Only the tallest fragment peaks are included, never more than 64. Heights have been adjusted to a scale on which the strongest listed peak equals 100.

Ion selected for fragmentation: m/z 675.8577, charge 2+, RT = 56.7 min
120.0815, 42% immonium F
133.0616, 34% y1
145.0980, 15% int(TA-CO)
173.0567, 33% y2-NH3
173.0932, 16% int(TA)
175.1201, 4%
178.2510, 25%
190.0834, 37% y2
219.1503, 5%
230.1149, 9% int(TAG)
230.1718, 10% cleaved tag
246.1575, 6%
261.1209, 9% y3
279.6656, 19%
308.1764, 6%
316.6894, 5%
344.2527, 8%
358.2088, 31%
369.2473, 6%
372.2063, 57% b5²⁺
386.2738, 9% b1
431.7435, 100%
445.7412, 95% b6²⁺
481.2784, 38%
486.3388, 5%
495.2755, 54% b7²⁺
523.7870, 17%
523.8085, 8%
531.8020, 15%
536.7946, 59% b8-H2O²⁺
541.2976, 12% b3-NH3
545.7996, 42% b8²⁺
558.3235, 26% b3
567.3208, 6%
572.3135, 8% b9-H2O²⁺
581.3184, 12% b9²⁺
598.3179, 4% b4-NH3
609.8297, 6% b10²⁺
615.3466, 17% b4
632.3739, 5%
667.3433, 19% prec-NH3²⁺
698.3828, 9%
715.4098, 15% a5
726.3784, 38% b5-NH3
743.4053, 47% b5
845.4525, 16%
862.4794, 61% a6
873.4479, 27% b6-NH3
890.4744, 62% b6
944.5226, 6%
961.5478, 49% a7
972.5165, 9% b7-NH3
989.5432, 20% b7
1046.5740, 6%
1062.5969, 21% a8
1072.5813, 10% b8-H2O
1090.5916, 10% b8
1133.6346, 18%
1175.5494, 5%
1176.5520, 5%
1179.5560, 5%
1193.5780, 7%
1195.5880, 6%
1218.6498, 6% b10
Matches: {"(tmt)-RGDGQFVTAGN": 0.99}
Share of listed intensity explained: 72%
Bond coverage: 9 of 10
Taxon: Desulfitobacterium hafniense
Neutral mass: 1349.701 Da

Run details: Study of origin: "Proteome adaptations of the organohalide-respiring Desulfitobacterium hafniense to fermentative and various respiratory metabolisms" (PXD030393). Species: Desulfitobacterium hafniense DCB-2. Experimental condition: strain: DCB-2; material: cells; extract: OFF-Gel peptide fraction; fraction: 01. Digestion of the proteins employed trypsin. The instrument in this experiment was Orbitrap Fusion Lumos; ions were fragmented by HCD.